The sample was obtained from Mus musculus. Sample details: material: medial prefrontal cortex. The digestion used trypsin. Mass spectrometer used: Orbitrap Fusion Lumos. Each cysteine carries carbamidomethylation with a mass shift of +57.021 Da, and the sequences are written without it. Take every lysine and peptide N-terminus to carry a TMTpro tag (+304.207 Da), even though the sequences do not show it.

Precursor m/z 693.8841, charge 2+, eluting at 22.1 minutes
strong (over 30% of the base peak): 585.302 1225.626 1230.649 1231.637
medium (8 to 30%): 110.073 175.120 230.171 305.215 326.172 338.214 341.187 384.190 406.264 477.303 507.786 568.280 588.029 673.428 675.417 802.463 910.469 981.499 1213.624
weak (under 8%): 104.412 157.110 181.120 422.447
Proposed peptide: TAPVEPSPER
Match probability: 99%
Modified residues: only the fixed ones
Chemical formula: C54[13C]7H100N14[15N]2O20
Monoisotopic mass: 1385.7475 Da
Backbone bonds with an ion: 5 of 9
Source protein: Consortin (Cnst, Q8CBC4)
Assigned peaks:
- 175.120: y1
- 585.302: y5
- 910.469: y8
- 981.499: y9
- 406.264: b1
- 477.303: b2
- 673.428: b4
- 802.463: b5
- 157.110: y1-H2O
- 384.190: y3-NH3
- 568.280: y5-NH3
- 326.172: internal PVE
- 305.215: whole tag